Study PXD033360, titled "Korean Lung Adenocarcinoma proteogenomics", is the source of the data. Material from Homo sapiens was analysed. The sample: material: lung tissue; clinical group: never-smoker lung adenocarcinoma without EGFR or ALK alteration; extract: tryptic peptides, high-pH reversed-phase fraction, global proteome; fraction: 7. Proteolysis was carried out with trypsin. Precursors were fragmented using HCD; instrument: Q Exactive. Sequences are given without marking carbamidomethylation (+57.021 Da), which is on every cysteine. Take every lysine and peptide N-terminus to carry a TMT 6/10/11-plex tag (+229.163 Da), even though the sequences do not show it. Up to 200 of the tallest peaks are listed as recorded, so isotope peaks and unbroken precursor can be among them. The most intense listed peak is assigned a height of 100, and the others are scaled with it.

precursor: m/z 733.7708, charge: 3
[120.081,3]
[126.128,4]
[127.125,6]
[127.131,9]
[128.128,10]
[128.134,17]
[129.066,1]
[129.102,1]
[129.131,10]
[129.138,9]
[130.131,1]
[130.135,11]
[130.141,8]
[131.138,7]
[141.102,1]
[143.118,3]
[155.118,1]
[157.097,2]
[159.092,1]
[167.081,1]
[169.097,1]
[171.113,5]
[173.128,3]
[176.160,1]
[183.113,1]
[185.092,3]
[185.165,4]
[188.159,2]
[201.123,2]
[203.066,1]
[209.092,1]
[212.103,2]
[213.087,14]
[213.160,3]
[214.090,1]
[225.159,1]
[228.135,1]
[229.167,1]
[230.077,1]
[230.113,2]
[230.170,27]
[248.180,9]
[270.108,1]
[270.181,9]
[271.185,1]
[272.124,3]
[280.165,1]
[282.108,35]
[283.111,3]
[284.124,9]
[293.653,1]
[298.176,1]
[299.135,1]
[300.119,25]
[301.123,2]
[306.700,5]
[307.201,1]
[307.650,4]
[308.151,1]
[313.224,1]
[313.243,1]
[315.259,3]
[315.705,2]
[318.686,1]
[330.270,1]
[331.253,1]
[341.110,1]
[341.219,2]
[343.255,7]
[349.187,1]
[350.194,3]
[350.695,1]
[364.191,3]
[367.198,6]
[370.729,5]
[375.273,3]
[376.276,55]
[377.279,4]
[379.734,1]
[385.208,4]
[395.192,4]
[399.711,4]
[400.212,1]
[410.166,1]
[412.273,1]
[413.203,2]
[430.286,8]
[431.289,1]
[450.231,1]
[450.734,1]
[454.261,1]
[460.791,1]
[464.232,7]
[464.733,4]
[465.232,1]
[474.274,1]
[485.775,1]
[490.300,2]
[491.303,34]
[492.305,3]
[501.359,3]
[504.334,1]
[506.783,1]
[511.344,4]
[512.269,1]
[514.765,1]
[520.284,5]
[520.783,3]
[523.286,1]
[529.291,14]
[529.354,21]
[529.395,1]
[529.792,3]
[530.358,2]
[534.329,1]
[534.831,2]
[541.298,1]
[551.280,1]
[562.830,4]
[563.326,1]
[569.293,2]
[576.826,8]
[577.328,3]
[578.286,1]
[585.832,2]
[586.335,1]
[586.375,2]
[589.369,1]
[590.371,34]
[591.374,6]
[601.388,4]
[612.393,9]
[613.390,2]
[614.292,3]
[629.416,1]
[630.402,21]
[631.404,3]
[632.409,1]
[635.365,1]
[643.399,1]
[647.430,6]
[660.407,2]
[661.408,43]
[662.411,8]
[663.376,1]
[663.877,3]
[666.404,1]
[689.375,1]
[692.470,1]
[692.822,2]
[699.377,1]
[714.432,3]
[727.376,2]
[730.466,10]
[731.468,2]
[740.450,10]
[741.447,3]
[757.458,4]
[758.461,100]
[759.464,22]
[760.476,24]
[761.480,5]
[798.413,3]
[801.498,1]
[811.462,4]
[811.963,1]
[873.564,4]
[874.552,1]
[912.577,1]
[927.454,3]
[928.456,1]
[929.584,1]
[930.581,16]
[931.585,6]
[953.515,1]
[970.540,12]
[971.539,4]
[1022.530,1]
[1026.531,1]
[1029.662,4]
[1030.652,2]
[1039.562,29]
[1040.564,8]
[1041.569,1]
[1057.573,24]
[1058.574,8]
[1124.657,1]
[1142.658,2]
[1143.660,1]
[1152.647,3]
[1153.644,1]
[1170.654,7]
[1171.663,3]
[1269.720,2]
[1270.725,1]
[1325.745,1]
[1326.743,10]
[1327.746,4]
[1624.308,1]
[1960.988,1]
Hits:
  ISVTQPDSIVGIVAVDK (99%)
Elemental formula: C93[13C]8H173N21[15N]2O30 | Monoisotopic mass: 2198.2928 Da | Error: -1.0 ppm | Intensity explained: 79% | Backbone bonds with an ion: 15 of 16 | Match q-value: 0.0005 | Protein: CD109 antigen (CD109, Q6YHK3) | Species: Homo sapiens | Stretches of unproven order: P6-D7
Marked peaks: [(376.276, "y(1)"), (491.303, "y(2)"), (590.371, "y(3)"), (661.408, "y(4)"), (760.476, "y(5)"), (873.564, "y(6)"), (930.581, "y(7)"), (343.255, "b(1)"), (430.286, "b(2)"), (529.354, "b(3)"), (630.402, "b(4)"), (758.461, "b(5)"), (970.540, "b(7)"), (1057.573, "b(8)"), (1170.654, "b(9)"), (1269.720, "b(10)"), (1326.743, "b(11)"), (474.274, "y(2)-NH3"), (643.399, "y(4)-H2O"), (912.577, "y(7)-H2O"), (412.273, "b(2)-H2O"), (511.344, "b(3)-H2O"), (612.393, "b(4)-H2O"), (740.450, "b(5)-H2O"), (953.515, "b(7)-NH3"), (1039.562, "b(8)-H2O"), (1152.647, "b(9)-H2O"), (315.259, "a(1)"), (501.359, "a(3)"), (730.466, "a(5)"), (1142.658, "a(9)"), (129.102, "internal VG-CO"), (143.118, "internal GI-CO"), (157.097, "internal VG"), (171.113, "internal GI"), (173.128, "internal VT-CO"), (183.113, "internal VT-H2O"), (185.092, "internal PD-CO"), (185.165, "internal IV-CO"), (201.123, "internal VT"), (203.066, "internal DS"), (212.103, "internal TQ-H2O"), (213.087, "internal PD"), (213.160, "internal IV"), (230.113, "internal TQ"), (270.181, "internal IVG"), (282.108, "internal PDS-H2O"), (300.119, "internal PDS"), (341.219, "internal GIVA"), (385.208, "internal VAVD"), (413.203, "internal PDSI"), (512.269, "internal PDSIV"), (569.293, "internal PDSIVG"), (230.170, "whole tag"), (126.128, "reporter"), (127.125, "reporter"), (127.131, "reporter"), (128.128, "reporter"), (128.134, "reporter"), (129.131, "reporter"), (129.138, "reporter"), (130.131, "reporter"), (130.135, "reporter"), (130.141, "reporter"), (131.138, "reporter"), (214.090, "internal PD isotope"), (271.185, "internal IVG isotope"), (283.111, "internal PDS-H2O isotope"), (301.123, "internal PDS isotope"), (377.279, "y(1) isotope"), (431.289, "b(2) isotope"), (492.305, "y(2) isotope"), (530.358, "b(3) isotope"), (591.374, "y(3) isotope"), (631.404, "b(4) isotope"), (632.409, "b(4) 2nd isotope"), (662.411, "y(4) isotope"), (731.468, "a(5) isotope"), (741.447, "b(5)-H2O isotope"), (759.464, "b(5) isotope"), (761.480, "y(5) isotope"), (931.585, "y(7) isotope"), (971.539, "b(7) isotope"), (1040.564, "b(8)-H2O isotope"), (1041.569, "b(8)-H2O 2nd isotope"), (1058.574, "b(8) isotope"), (1143.660, "a(9) isotope"), (1153.644, "b(9)-H2O isotope"), (1171.663, "b(9) isotope"), (1270.725, "b(10) isotope"), (1327.746, "b(11) isotope")]